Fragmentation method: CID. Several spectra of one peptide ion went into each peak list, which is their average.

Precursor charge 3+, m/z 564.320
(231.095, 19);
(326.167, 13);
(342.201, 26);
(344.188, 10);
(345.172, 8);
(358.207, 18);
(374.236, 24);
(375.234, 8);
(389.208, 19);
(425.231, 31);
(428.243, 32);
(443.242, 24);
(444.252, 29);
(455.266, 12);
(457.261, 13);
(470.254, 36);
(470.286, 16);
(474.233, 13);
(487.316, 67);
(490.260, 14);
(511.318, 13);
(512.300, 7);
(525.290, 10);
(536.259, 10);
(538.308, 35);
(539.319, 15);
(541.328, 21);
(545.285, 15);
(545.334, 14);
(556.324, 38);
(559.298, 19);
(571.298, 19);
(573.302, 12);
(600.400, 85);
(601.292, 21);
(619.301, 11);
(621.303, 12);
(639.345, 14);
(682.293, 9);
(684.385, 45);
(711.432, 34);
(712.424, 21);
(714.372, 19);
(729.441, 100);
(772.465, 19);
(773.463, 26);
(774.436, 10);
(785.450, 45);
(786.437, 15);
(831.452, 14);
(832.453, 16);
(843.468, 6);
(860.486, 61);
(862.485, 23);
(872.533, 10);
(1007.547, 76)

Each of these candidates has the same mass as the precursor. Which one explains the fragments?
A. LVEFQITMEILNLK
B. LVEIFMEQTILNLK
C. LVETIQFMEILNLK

Pick C, LVETIQFMEILNLK. b and y ions matched in the spectrum: 7 for A, 5 for B and 11 for C.

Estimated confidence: very strong, 99%
Fragment matches: 231.095 internal ET, 342.201 b3, 374.236 y3, 375.234 y3 M+1, 389.208 internal IQF, 425.231 b4-H2O, 443.242 b4, 470.254 internal EILN, 470.286 y4-NH3, 487.316 y4, 490.260 internal TIQF, 556.324 b5, 559.298 y9-H2O^2+, 600.400 y5, 684.385 b6, 711.432 y6-H2O, 712.424 y6-H2O M+1, 729.441 y6, 831.452 b7, 860.486 y7, 1007.547 y8